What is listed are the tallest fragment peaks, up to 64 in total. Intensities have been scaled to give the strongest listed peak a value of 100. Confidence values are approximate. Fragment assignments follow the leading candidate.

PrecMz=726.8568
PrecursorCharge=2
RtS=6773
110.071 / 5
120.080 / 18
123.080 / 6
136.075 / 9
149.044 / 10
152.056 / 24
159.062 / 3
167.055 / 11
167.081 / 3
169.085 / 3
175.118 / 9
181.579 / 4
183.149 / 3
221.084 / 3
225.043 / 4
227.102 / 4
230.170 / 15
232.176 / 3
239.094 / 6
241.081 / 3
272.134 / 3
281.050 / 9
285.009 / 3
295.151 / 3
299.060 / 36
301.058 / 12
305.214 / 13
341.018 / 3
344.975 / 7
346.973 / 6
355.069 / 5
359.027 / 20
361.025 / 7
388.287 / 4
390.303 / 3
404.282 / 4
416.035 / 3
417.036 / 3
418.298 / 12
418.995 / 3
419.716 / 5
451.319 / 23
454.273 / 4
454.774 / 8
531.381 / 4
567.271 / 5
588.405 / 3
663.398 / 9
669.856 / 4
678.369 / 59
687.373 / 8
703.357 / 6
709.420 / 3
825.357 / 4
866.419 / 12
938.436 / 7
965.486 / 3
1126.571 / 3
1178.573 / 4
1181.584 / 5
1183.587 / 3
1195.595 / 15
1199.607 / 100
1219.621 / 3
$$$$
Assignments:
| m/z | ion |
|---|---|
| 120.080 | F immonium |
| 305.214 | cleaved tag |
| 418.298 | b1 |
| 175.118 | y1 |
| 567.271 | y4 |
| 531.381 | b2 |
| 390.303 | a1 |
| 588.405 | b3 |
| 272.134 | y2-NH3 |
Call: [TMTpro]-LLGMS[Phospho]FMNR (90%)
Mods: a TMTpro tag on the N-terminus and phosphorylation on S5 | Chemical formula: C54[13C]7H103N14[15N]2O18PS2 | Theoretical neutral mass: 1451.6991 Da | Precursor mass error: -0.0 ppm | Explained intensity: 12% | Cleavages seen: 5 of 8 | From protein: Leucyl-cystinyl aminopeptidase (Lnpep, Q8C129) | Organism: Mus musculus | Observed mass: 1451.699 Da

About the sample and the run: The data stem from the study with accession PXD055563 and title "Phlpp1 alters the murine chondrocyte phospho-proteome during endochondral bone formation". Organism(s): Mus musculus. Sample details: material: chondrocytes; extract: phosphopeptide enriched (Fe-NTA); fraction: 02. Protein digestion was performed with trypsin. Measured on Orbitrap Fusion Lumos.